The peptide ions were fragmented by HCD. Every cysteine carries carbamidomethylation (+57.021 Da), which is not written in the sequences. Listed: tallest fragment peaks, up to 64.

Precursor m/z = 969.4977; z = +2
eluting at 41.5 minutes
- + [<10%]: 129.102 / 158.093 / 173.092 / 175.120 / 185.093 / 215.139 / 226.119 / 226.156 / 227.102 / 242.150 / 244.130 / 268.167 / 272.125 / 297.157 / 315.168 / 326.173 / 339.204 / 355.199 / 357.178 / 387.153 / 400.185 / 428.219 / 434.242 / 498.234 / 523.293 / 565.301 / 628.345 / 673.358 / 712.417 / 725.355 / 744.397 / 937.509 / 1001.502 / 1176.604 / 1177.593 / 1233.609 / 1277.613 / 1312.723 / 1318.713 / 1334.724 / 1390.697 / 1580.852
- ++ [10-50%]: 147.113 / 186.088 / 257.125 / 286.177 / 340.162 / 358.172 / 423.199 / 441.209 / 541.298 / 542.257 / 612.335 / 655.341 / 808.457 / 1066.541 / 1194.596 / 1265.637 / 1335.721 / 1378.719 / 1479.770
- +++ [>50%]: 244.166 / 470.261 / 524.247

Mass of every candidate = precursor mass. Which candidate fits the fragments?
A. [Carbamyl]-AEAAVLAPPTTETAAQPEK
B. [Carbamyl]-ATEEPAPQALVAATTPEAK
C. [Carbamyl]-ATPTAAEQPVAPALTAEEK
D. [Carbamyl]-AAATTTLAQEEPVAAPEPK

Option D. Matched b and y ion counts: 3 for A, 1 for B, 2 for C and 15 for D.

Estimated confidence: secure
Peak assignments:
147.113	y1
244.166	y2
470.261	y4
541.298	y5
612.335	y6
808.457	y8
1066.541	y10
1194.596	y11
1265.637	y12
1378.719	y13
1479.770	y14
186.088	b2
257.125	b3
358.172	b4
673.358	b7
129.102	y1-H2O
226.156	y2-H2O
355.199	y3-H2O
523.293	y5-H2O
340.162	b4-H2O
441.209	b5-H2O
542.257	b6-H2O
655.341	b7-H2O
158.093	a2
173.092	int AT
215.139	int TL
226.119	int AAT-H2O
227.102	int EP
242.150	int VAA
244.130	int AAT
268.167	int PVA
286.177	int TLA
326.173	int EPV
339.204	int PVAA
387.153	int QEE
565.301	int PVAAPE